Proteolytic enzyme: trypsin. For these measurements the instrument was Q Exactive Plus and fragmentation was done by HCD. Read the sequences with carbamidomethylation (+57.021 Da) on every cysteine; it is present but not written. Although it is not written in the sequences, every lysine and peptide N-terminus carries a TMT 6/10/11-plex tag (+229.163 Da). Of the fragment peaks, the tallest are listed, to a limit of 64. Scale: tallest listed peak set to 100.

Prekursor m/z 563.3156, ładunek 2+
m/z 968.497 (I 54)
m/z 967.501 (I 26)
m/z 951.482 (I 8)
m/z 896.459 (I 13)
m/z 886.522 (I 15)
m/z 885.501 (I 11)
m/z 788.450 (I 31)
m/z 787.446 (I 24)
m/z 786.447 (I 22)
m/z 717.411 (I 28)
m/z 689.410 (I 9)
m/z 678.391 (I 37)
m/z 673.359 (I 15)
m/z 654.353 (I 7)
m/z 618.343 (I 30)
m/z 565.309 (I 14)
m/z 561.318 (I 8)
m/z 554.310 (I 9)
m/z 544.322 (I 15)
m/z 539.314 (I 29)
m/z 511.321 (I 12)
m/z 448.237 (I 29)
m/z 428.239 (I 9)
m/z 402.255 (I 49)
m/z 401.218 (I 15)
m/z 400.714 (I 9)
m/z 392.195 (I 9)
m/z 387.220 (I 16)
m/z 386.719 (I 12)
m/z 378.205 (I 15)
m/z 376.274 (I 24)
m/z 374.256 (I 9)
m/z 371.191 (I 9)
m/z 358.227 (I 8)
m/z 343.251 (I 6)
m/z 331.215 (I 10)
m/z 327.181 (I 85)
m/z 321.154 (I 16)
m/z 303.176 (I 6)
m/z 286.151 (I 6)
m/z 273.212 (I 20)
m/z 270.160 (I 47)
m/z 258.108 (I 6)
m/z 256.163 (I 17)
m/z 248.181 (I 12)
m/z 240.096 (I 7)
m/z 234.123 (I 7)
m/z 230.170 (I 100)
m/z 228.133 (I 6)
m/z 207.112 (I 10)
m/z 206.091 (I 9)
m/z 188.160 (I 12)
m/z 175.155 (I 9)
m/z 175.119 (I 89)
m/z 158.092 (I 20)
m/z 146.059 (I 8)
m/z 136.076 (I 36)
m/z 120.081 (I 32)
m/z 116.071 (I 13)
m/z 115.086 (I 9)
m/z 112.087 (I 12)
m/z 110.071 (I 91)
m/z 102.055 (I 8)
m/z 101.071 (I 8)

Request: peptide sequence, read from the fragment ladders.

For the precursor at m/z 563.3156 in charge state 2+, the neutral mass is 1124.617 Da.

y series, C-terminal end first, starting from the mass of water plus a proton (19.018):
y1 175.119: +156.101 = R
y ion 565.309: +390.190 = unidentified residues
y ion 678.391: +113.082 = L/I
The whole peptide (MH+) lies 447.23 above the last y ion, matching possibly A + M(+15.99), or M + S, after taking off the terminal +229.16

b ions: N-terminus first, starting mass one proton (1.007):
b ion 448.237: +447.230 = possibly A + M(+15.99), or M + S, after taking off the terminal +229.16
b ion 561.318: +113.081 = L/I
b ion 618.343: +57.025 = G
b ion 717.411: +99.068 = V
b ion 788.450: +71.039 = A
From the last b ion to the whole peptide (MH+ - H2O): 319.16 = possibly R + Y

From b 788.450, y 175.119 and the neutral mass: 163.06 = Y

Combined: [gap 447.230]LGVAYR. These steps give only the mass of each gap. I and L are not distinguished.

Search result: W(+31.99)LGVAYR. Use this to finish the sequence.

- (+229.16)-W(+31.99): calculated 447.232, observed 447.230
Its calculated mass is 1124.618 Da, and the precursor gives 1124.617.

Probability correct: 90%
Ion assignments: {"tag ion": 230.170, "y1": 175.119, "y6": 678.391, "imm Y": 136.076, "b5": 788.450, "b3": 618.343, "b1": 448.237, "b4": 717.411, "y1-NH3": 158.092, "y2-NH3": 321.154, "y5": 565.309, "imm R-NH3": 112.087, "p-H2O++": 554.310, "y3-NH3": 392.195, "b2": 561.318, "GVA internal": 228.133}